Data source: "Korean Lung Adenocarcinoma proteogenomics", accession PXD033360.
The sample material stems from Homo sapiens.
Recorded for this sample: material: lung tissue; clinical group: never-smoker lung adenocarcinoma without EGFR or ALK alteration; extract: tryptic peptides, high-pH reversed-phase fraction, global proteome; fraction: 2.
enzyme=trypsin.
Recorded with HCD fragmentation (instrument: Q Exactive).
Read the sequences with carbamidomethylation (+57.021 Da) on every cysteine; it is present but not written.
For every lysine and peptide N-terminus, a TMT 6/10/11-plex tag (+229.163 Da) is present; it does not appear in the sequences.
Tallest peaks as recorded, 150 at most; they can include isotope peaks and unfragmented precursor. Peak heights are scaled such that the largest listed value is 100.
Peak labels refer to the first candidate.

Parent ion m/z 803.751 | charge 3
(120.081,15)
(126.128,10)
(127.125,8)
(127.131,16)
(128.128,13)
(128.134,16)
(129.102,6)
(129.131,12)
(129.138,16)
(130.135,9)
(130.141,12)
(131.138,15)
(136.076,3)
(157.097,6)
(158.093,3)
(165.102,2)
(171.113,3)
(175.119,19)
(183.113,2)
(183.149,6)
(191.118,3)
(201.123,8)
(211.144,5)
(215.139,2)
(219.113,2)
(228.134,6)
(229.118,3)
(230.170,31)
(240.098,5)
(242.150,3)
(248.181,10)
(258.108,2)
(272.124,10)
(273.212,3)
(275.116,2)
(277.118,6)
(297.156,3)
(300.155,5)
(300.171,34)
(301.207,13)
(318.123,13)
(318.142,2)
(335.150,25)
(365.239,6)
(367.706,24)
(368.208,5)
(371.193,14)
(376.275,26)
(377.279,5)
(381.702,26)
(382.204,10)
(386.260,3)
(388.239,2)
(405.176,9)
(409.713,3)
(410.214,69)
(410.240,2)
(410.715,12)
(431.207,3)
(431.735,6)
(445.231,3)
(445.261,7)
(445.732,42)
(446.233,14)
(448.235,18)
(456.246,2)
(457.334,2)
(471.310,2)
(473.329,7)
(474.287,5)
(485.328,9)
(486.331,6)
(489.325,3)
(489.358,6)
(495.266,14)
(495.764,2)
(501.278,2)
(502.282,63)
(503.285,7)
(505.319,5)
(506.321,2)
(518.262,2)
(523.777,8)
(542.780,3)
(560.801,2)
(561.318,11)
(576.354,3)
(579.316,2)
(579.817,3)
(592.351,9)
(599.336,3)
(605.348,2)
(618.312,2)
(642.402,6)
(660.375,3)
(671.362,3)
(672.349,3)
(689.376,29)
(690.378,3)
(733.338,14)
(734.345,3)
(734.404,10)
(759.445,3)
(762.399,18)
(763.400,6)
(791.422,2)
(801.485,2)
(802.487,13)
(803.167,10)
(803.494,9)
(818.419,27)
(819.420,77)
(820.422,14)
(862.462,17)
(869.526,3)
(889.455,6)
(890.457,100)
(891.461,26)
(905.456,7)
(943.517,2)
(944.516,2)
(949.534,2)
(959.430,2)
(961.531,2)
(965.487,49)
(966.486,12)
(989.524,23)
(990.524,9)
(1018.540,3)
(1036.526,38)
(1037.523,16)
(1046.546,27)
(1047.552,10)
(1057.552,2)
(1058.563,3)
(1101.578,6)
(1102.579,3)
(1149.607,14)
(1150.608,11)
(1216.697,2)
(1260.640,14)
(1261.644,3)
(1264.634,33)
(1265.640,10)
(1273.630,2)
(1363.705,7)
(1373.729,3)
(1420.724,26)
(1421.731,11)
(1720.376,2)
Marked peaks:
* 175.119 = y1
* 335.150 = y2
* 448.235 = y3
* 561.318 = y4
* 689.376 = y5
* 818.419 = y6
* 409.713 = y6++
* 965.487 = y7
* 1036.526 = y8
* 1149.607 = y9
* 1264.634 = y10
* 1363.705 = y11
* 1420.724 = y12
* 301.207 = b1
* 388.239 = b2
* 445.261 = b3
* 502.282 = b4
* 599.336 = b5
* 762.399 = b6
* 819.420 = b7
* 890.457 = b8
* 989.524 = b9
* 1046.546 = b10
* 1260.640 = b12
* 1373.729 = b13
* 158.093 = y1-NH3
* 318.123 = y2-NH3
* 431.207 = y3-NH3
* 672.349 = y5-NH3
* 273.212 = a1
* 474.287 = a4
* 734.404 = a6
* 791.422 = a7
* 862.462 = a8
* 961.531 = a9
* 129.102 = int(VG-CO)
* 157.097 = int(VG)
* 171.113 = int(AV)
* 191.118 = int(AF-CO)
* 201.123 = int(DL-CO)
* 219.113 = int(AF)
* 228.134 = int(GAV)
* 229.118 = int(DL)
* 240.098 = int(EQ-H2O)
* 242.150 = int(QL)
* 258.108 = int(EQ)
* 272.124 = int(GVD)
* 277.118 = int(FE)
* 300.155 = int(DLA)
* 318.142 = int(GPY)
* 371.193 = int(EQL)
* 405.176 = int(FEQ)
* 518.262 = int(FEQL)
* 120.081 = immonium F
* 136.076 = immonium Y
* 230.170 = intact tag
* 126.128 = tag reporter
* 127.125 = tag reporter
* 127.131 = tag reporter
* 128.128 = tag reporter
* 128.134 = tag reporter
* 129.131 = tag reporter
* 129.138 = tag reporter
* 130.135 = tag reporter
* 130.141 = tag reporter
* 131.138 = tag reporter
* 503.285 = b4 M+1
* 690.378 = y5 M+1
* 763.400 = b6 M+1
* 820.422 = b7 M+1
* 891.461 = b8 M+1
* 966.486 = y7 M+1
* 990.524 = b9 M+1
* 1037.523 = y8 M+1
* 1047.552 = b10 M+1
* 1150.608 = y9 M+1
* 1261.644 = b12 M+1
* 1265.640 = y10 M+1
* 1421.731 = y12 M+1
Peptide call: ASGGPYGAVGVDLAFEQLLCR - 99%
Modified residues: only the fixed ones
Intensity explained: 68%
Protein: Heat shock 70 kDa protein 12B (HSPA12B, Q96MM6)
Protein's organism: Homo sapiens